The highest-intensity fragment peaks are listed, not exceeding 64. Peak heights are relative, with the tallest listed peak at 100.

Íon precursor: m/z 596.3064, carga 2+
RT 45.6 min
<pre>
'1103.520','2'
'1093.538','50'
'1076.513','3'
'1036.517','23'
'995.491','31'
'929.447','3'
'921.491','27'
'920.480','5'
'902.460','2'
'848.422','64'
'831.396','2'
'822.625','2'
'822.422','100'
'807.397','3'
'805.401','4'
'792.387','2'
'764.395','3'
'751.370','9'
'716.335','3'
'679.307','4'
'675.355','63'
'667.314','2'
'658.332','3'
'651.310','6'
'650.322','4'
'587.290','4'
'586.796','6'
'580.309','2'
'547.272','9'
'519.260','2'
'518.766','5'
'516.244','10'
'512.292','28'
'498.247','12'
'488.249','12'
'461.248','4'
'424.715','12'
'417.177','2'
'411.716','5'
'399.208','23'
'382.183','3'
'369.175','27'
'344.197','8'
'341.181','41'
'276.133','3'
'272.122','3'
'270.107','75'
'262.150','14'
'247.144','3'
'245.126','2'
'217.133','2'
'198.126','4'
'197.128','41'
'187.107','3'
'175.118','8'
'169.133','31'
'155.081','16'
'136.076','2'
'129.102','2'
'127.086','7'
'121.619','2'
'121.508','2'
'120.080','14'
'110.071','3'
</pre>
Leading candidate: PVFPTAEQFR [firm]
Monoisotopic mass: 1190.6084 Da | Precursor error: -8.5 ppm | Share of listed intensity explained: 27% | Backbone bonds with an ion: 5 of 9 | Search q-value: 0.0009 | Neutral mass: 1190.598 Da
What each peak is:
mz,ion
120.080,immonium F
169.133,a2
175.118,y1
197.128,b2
344.197,b3
424.715,y7(2+)
498.247,y8(2+)
650.322,y5
751.370,y6
831.396,y7-NH3
848.422,y7
995.491,y8

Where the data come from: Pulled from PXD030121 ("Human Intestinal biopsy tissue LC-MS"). Material from Homo sapiens was analysed. Conditions of this sample: material: colon biopsy tissue; clinical group: severe ulcerative colitis; treatment: none (no infliximab history). Protein cleavage by trypsin. Run on Orbitrap Exploris 480, fragmented with HCD.